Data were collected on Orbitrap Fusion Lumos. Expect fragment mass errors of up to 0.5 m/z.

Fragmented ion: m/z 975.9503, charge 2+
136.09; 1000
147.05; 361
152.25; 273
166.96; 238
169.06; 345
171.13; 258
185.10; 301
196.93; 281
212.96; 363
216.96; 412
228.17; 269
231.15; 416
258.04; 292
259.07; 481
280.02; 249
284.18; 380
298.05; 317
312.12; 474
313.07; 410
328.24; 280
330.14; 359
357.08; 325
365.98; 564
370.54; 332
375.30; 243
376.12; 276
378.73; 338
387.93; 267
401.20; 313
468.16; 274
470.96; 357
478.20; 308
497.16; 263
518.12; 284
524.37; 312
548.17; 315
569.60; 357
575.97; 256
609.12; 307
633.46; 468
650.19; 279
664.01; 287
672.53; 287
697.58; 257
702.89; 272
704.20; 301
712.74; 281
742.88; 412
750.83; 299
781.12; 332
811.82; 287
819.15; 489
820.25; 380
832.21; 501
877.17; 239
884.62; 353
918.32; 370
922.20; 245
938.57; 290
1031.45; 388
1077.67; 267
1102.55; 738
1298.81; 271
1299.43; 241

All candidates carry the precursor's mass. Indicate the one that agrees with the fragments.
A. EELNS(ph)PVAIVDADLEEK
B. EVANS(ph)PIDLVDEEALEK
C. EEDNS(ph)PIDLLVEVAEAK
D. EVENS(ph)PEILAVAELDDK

EELNS(ph)PVAIVDADLEEK, listed as A.

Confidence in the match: secure
Peak assignments:
  147.05 y1
  231.15 a2
  258.04 y2-H2O
  259.07 b2
  468.16 b4-H2O
  518.12 y4
  633.46 y5
  704.20 y6
  832.21 b7-NH3
  918.32 y8
  1031.45 y9
  1102.55 y10
  1298.81 y12